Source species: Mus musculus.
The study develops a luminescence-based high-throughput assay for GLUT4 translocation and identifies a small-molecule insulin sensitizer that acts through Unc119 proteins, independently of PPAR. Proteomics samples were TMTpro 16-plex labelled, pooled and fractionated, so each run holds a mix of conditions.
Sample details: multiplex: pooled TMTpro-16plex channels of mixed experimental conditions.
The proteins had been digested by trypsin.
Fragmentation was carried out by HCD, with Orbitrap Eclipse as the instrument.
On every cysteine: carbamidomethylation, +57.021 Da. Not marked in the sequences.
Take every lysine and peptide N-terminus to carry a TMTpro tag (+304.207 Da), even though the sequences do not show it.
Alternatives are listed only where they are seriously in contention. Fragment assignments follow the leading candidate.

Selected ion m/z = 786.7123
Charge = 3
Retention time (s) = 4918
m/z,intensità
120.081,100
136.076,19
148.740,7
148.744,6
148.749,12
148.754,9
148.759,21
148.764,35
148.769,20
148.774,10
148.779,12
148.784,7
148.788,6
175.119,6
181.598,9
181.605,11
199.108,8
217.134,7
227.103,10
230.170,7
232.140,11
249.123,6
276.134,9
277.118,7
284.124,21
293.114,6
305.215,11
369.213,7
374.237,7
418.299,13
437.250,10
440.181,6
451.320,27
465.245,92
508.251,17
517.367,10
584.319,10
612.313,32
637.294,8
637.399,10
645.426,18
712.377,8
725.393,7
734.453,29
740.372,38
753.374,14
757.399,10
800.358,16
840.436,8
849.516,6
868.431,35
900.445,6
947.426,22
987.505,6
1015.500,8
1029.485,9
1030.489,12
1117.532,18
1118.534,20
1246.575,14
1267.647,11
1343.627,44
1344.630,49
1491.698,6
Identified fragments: y1 at 175.119, y2 at 232.140, y4 at 508.251, y5 at 637.294, y6 at 800.358, y7 at 947.426, y9 at 1117.532, y10 at 1246.575, y11 at 1343.627, b1 at 465.245, b2 at 612.313, b3 at 740.372, b4 at 868.431, b5 at 1015.500, a1 at 437.250, a2 at 584.319, a3 at 712.377, a4 at 840.436, a5 at 987.505, PE-CO internal at 199.108, PE internal at 227.103, EF-CO internal at 249.123, FQ internal at 276.134, EF internal at 277.118, PEG internal at 284.124, YE internal at 293.114, FYE internal at 440.181, Imm-F at 120.081, Imm-Y at 136.076, intact tag at 305.215, y9 13C at 1118.534, y11 13C at 1344.630
Best match: CFQQFPEGLFYEFEGR [secure, 99%]
Monoisotopic mass: 2357.1111 Da | Protein match: LIM and senescent cell antigen-like-containing domain protein 1 (Lims1, Q99JW4) | Residues: 41-56 | Precursor neutral mass: 2357.115 Da | Peptide ends: one end was not made by the enzyme | Order taken from the database: G8-L9, F13-E14